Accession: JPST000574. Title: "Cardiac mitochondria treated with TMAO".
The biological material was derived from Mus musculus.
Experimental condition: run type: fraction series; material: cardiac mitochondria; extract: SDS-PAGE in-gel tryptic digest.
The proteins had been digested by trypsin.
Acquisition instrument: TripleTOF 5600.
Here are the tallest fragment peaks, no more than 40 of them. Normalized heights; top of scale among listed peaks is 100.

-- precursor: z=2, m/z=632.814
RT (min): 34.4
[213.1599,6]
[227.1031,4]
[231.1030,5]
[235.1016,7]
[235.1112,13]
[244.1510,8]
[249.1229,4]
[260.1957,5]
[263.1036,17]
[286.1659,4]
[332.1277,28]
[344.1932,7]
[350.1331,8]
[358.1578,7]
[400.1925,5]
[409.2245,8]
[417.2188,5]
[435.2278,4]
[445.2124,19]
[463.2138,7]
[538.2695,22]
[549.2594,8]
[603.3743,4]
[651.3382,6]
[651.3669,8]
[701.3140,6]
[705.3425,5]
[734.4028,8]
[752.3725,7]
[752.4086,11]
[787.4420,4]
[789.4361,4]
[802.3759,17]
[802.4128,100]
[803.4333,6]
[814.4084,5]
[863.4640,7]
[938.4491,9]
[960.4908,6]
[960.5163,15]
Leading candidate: DFSIPGVSSAER (90%)
Molecular formula: C54H85N15O20
Theoretical neutral mass: 1263.6095 Da
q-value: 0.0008
Source protein: Acyl-CoA dehydrogenase family member 11 (Acad11, Q80XL6)
Position in protein: 129-140
Precursor neutral mass: 1263.613 Da
Stretches of unproven order: D1-F2, G6-V7, S8-R12
Identified fragments: 549.2594 = y5+; 705.3425 = y7+ +GV; 802.4128 = y8+ +P; 263.1036 = b2+ +DF; 350.1331 = b3+ +S; 463.2138 = b4+ +I; 358.1578 = y3-NH3+; 332.1277 = b3-H2O+; 445.2124 = b4-H2O+; 235.1112 = a2+; 435.2278 = a4+